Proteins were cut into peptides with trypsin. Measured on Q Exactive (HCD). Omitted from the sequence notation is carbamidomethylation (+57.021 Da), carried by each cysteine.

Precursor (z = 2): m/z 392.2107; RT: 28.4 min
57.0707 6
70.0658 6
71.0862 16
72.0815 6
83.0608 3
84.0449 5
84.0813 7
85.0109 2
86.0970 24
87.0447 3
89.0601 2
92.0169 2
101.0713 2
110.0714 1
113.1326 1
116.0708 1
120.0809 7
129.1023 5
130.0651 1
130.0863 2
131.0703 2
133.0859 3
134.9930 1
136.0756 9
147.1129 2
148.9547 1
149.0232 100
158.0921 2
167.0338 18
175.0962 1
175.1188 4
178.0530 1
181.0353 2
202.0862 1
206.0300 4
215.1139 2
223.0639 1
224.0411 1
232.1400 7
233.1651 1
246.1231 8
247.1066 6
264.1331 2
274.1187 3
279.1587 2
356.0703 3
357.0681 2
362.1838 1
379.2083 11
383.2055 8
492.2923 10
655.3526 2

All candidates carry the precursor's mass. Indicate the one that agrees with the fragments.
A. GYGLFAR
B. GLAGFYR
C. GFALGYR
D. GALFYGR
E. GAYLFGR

Answer: E

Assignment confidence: 99%
Ion assignments:
imm. L/I 86.0970
a2 101.0713
imm. F 120.0809
imm. Y 136.0756
y1-NH3 158.0921
y1 175.1188
y2-NH3 215.1139
y2 232.1400
a3 264.1331
b3-H2O 274.1187
y3-NH3 362.1838
y3 379.2083
p-H2O++ 383.2055
y4 492.2923
y5 655.3526